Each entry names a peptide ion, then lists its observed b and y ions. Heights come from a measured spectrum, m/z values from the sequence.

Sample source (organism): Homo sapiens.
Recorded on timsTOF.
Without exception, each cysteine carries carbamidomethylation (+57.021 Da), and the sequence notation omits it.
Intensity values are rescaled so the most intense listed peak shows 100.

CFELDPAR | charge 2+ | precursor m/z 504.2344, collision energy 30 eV
246.156; 14 y(2)
308.106; 21 b(2)
343.209; 100 y(3)
437.149; 22 b(3)
458.236; 41 y(4)
550.233; 6 b(4)
571.320; 42 y(5)
665.260; 14 b(5)
700.362; 76 y(6)
847.431; 49 y(7)

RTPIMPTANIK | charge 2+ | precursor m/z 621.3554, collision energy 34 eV
258.156; 88 b(2)
374.240; 73 y(3)
445.277; 62 y(4)
468.293; 66 b(4)
546.325; 67 y(5)
599.333; 67 b(5)
643.377; 100 y(6)
774.418; 35 y(7)
797.434; 73 b(7)
868.471; 78 b(8)
982.514; 59 b(9)
984.555; 30 y(9)

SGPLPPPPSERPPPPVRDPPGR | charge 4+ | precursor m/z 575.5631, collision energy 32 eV
242.114; 75 b(3)
329.193; 41 y(3)
355.198; 26 b(4)
426.246; 100 y(4)
452.250; 18 b(5)
541.273; 43 y(5)
549.303; 21 b(6)
592.830; 35 y(11)^2
606.822; 63 b(12)^2
646.356; 30 b(7)
670.881; 43 y(12)^2
697.374; 20 y(6)
703.875; 33 b(14)^2
735.402; 20 y(13)^2
743.409; 21 b(8)
752.401; 21 b(15)^2
827.445; 48 y(15)^2
875.971; 35 y(16)^2
893.495; 11 y(8)
924.497; 48 y(17)^2
959.483; 20 b(10)
1034.552; 19 b(20)^2
1115.584; 20 b(11)
1184.653; 20 y(11)
1212.637; 12 b(12)
1406.743; 20 b(14)

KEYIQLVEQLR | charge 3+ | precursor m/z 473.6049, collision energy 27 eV
258.145; 10 b(2)
288.203; 16 y(2)
416.262; 34 y(3)
421.208; 26 b(3)
502.277; 69 b(8)^2
534.292; 23 b(4)
545.304; 100 y(4)
644.373; 97 y(5)
662.351; 34 b(5)
757.457; 25 y(6)
775.435; 34 b(6)
874.503; 17 b(7)
885.515; 10 y(7)
1003.546; 15 b(8)

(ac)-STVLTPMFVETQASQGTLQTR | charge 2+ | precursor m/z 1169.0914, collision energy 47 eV
276.167; 100 y(2)
330.166; 98 b(3)
443.250; 73 b(4)
517.309; 55 y(4)
544.298; 98 b(5)
675.378; 51 y(6)
772.391; 62 b(7)
803.437; 94 y(7)
890.469; 61 y(8)
1018.528; 40 b(9)
1089.565; 48 y(10)
1147.570; 26 b(10)
1319.655; 53 y(12)
1418.723; 51 y(13)
1565.792; 55 y(14)

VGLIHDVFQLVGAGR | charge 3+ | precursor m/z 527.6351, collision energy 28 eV
232.140; 32 y(2)
303.178; 30 y(3)
318.179; 42 b(6)^2
350.709; 50 y(7)^2
360.199; 100 y(4)
441.248; 41 b(8)^2
459.267; 12 y(5)
505.277; 39 b(9)^2
520.324; 35 b(5)
561.819; 46 b(10)^2
572.352; 78 y(6)
599.820; 69 y(11)^2
635.351; 31 b(6)
700.410; 30 y(7)
734.420; 35 b(7)
741.415; 56 y(14)^2
881.488; 38 b(8)
946.547; 19 y(9)
1009.547; 47 b(9)
1122.631; 45 b(10)
1198.633; 28 y(11)

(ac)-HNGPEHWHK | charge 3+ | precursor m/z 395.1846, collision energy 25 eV
284.172; 47 y(2)
294.120; 100 b(2)
304.159; 69 y(4)^2
351.141; 90 b(3)
357.651; 81 b(6)^2
417.206; 85 y(6)^2
450.691; 55 b(7)^2
470.251; 55 y(3)
502.738; 81 y(8)^2
519.220; 72 b(8)^2
577.237; 63 b(5)
607.310; 56 y(4)
714.295; 31 b(6)
736.353; 69 y(5)
890.427; 36 y(7)
900.375; 24 b(7)

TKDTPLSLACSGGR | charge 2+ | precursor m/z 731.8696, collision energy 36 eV
230.150; 55 b(2)
289.162; 62 y(3)
446.225; 100 b(4)
536.225; 45 y(5)
607.262; 25 y(6)
656.361; 46 b(6)
720.346; 50 y(7)
807.378; 51 y(8)
856.477; 29 b(8)
920.462; 28 y(9)
927.515; 57 b(9)
1017.515; 54 y(10)
1087.545; 79 b(10)
1118.562; 42 y(11)
1231.599; 27 b(12)
1233.589; 40 y(12)

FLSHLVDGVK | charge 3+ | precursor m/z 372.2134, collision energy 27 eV
246.181; 34 y(2)
303.203; 52 y(3)
384.224; 68 y(7)^2
418.230; 69 y(4)
427.740; 13 y(8)^2
484.282; 42 y(9)^2
485.251; 23 b(4)
517.298; 45 y(5)
598.335; 46 b(5)
630.382; 100 y(6)
767.441; 48 y(7)
854.473; 15 y(8)

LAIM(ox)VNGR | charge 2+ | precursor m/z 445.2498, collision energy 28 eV
445.248; 91 b(4)
445.252; 53 y(4)
544.316; 19 b(5)
592.287; 39 y(5)
658.359; 22 b(6)
776.408; 100 y(7)